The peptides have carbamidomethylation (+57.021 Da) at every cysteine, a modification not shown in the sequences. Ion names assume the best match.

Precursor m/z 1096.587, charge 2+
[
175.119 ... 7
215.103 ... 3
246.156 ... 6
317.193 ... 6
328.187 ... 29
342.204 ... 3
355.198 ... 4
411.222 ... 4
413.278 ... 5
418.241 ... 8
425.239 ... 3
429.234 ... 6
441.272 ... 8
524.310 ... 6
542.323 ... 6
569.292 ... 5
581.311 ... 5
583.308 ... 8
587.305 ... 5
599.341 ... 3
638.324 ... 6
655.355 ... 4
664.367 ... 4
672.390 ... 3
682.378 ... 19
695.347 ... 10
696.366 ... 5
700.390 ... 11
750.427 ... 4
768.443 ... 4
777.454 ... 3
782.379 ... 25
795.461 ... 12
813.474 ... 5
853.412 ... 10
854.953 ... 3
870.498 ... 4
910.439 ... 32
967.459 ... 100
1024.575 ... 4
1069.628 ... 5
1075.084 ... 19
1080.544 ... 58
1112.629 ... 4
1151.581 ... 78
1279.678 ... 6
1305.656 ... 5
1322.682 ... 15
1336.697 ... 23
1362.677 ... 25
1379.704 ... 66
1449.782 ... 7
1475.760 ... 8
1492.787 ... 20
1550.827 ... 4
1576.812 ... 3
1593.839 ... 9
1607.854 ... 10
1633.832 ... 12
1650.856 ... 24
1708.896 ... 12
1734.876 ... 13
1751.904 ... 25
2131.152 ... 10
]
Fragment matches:
175.119  y1
246.156  y2
317.193  y3
418.241  y4
581.311  y5
638.324  y6
695.347  y7
782.379  y8
853.412  y9
910.439  y10
967.459  y11
1080.544  y12
1151.581  y13
1322.682  y14
1379.704  y15
1492.787  y16
1593.839  y17
1650.856  y18
1751.904  y19
215.103  b2
328.187  b3
441.272  b4
542.323  b5
599.341  b6
700.390  b7
813.474  b8
870.498  b9
1112.629  b11
1305.656  y14-NH3
1362.677  y15-NH3
1475.760  y16-NH3
1576.812  y17-NH3
1633.832  y18-NH3
1734.876  y19-NH3
524.310  b5-H2O
682.378  b7-H2O
795.461  b8-H2O
1024.575  b10-NH3
413.278  a4
672.390  a7
342.204  DII internal
Candidate: VDIITGTLGK[+43.0058]ALGGASGGYTAAR (confidence 90%)
Modifications: carbamylation on K10
Chemical formula: C94H158N28O32
Bond coverage: 21 of 22
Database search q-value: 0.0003
Order not fixed by the main ion series: V1-D2

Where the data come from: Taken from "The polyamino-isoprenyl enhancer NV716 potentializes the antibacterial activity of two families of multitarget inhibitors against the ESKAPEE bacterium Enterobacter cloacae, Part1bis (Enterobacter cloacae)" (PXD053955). Sample source (organism): Enterobacter cloacae. The sample: strain: ATCC 23355; material: cell lysate; extract: streptavidin enrichment of click-labelled proteins. Protein cleavage by trypsin. Spectra were acquired on Q Exactive Plus. Fragment peaks have been charge-reduced to 1+ wherever their charge could be determined.